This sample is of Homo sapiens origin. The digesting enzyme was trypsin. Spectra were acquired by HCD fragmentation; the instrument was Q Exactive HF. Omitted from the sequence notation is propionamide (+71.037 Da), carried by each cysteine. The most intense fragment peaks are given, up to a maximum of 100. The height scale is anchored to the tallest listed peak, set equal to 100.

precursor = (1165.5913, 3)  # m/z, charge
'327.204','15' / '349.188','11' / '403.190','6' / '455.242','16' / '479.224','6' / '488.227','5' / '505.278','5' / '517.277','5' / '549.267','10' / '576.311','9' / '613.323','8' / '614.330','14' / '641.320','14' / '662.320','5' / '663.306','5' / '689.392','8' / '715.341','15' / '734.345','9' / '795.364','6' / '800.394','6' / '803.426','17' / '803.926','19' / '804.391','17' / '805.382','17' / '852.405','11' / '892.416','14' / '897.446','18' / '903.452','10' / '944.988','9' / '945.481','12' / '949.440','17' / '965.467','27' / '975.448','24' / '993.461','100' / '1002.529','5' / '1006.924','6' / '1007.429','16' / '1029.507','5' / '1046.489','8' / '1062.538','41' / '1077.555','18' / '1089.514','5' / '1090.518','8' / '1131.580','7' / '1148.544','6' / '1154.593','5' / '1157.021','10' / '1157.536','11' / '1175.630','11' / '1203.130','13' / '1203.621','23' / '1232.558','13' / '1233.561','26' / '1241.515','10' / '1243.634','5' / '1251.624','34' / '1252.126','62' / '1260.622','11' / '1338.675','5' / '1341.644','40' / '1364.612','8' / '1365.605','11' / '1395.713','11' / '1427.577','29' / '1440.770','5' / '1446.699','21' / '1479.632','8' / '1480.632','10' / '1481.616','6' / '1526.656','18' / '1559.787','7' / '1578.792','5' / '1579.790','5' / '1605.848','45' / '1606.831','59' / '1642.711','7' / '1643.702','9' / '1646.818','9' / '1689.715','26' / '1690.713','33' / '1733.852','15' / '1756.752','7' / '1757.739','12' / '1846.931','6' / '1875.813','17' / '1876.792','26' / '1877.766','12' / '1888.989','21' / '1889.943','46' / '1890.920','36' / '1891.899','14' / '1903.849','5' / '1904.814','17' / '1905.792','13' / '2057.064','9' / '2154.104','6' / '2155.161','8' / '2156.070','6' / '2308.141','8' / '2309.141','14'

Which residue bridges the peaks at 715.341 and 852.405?
The residue mass of histidine (H) is 137.059, which matches the gap of 137.064.

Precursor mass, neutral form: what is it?
Multiplying (m/z − 1.00728) by 3 gives a neutral mass of 3493.752 Da.

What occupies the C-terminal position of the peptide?
That is lysine (K).

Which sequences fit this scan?
#1 RSSSSSAAASTPPPGPPAPADPLGYLPLHGGYQYK - 0.99

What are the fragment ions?
349.19 internal-PPPG | 403.19 b9++ | 488.23 b11-H2O++ | 517.28 internal-PPGPPA | 549.27 internal-PPAPAD | 662.32 b15-H2O++ | 663.31 b7 | 715.34 y6 | 734.35 b8 | 803.43 y14++ | 803.93 y14++ M+1 | 805.38 b9 | 852.41 y7 | 892.42 b10 | 944.99 y17++ | 945.48 y17++ M+1 | 965.47 a11 | 975.45 b11-H2O | 993.46 b11 | 1062.54 y9 | 1077.56 y20++ | 1090.52 b12 | 1154.59 y22++ | 1175.63 y10 | 1203.13 y23++ | 1203.62 y23++ M+1 | 1338.68 y11 | 1341.64 b15 | 1395.71 y12 | 1605.85 y14 | 1888.99 y17 | 2057.06 y19 | 2154.10 y20

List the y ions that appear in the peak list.
y6, y7, y9, y10, y11, y12, y14, y17, y19, y20, y22 and y23.